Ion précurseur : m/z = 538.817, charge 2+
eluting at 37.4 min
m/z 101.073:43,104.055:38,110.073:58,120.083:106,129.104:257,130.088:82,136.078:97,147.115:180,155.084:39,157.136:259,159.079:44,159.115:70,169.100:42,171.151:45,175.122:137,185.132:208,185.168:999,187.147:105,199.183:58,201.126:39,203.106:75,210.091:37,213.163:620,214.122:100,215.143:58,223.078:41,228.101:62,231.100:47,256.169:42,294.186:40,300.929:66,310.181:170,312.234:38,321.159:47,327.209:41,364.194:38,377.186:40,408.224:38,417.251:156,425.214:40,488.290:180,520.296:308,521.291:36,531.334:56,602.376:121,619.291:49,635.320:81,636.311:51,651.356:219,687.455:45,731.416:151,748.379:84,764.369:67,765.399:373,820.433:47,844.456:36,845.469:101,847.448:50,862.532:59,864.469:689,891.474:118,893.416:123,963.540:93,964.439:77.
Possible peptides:
1. IVVNYAGNVK, very high
Mods: none | Theoretical neutral mass: 1075.6026 Da | Share of listed intensity explained: 54%
Interpreted peaks: y(1)-18 (129.104), y(1)-17 (130.088), immonium Y (136.078), y(1) (147.115), a(2) (185.168), b(2) (213.163), int. VN (214.122), b(3) (312.234), int. VNY (377.186), y(4) (417.251), y(5) (488.290), y(6) (651.356), y(7)-17 (748.379), y(7) (765.399), y(8)-17 (847.448), y(8) (864.469), y(9) (963.540)
Probably co-isolated: LAEEDPTFR [z=2] - y(1) (175.122), b(2) (185.132), y(4) (520.296), y(5) (635.320), y(6) (764.369), y(7) (893.416)

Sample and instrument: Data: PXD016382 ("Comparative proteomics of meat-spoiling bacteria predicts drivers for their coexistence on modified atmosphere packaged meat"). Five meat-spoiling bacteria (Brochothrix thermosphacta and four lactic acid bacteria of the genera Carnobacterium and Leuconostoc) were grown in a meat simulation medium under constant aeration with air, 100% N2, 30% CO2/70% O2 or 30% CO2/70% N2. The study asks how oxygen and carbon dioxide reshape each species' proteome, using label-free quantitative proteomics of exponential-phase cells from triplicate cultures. The protease used was trypsin. Note that the data were acquired on Q Exactive HF-X with HCD fragmentation.